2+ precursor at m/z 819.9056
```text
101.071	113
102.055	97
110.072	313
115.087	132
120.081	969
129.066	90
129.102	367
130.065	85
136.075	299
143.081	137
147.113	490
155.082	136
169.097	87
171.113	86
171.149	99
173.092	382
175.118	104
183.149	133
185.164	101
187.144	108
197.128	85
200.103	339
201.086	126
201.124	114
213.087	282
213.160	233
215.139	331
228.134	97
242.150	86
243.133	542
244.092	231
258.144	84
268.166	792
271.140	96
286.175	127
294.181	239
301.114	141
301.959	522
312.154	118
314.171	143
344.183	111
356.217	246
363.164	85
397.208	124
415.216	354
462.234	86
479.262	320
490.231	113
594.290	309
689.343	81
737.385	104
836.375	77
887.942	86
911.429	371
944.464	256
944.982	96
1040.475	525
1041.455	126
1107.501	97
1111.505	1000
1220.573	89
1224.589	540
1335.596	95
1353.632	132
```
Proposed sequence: ATLELAEW[Dioxidation]VDNAFK
Posterior probability: 0.90
Runners-up: none
Theoretical neutral mass: 1637.7937 Da
Error: +1.8 ppm
Share of listed intensity explained: 63%
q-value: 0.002
Measured neutral mass: 1637.797 Da
Peak annotations: y(9) 1111.505; F immonium 120.081; b(3)-18 268.166; internal LE 243.133; y(10) 1224.589; y(8) 1040.475; y(1) 147.113; b(2) 173.092; y(7) 911.429; y(1)-18 129.102; b(4) 415.216; internal TL 215.139; y(4) 479.262; y(5) 594.290; internal LEL 356.217; y(2) 294.181; internal ELA 314.171; internal DNA 301.114; b(2)-18 155.082; y(11) 1353.632; b(3) 286.175; internal AE 201.086; b(4)-18 397.208; internal TLE 344.183; internal TL-28 187.144; E immonium 102.055; y(4)-17 462.234; internal TL-18 197.128

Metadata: This sample is of Arabidopsis thaliana origin. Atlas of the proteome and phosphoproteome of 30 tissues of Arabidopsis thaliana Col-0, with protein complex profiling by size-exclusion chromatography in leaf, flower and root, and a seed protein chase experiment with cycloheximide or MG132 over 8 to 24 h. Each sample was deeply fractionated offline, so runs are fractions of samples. Experimental condition: strain: Columbia-0; genotype: wild type. The protease used was trypsin. Peptides were fragmented with HCD and the spectra were recorded on Q Exactive HF.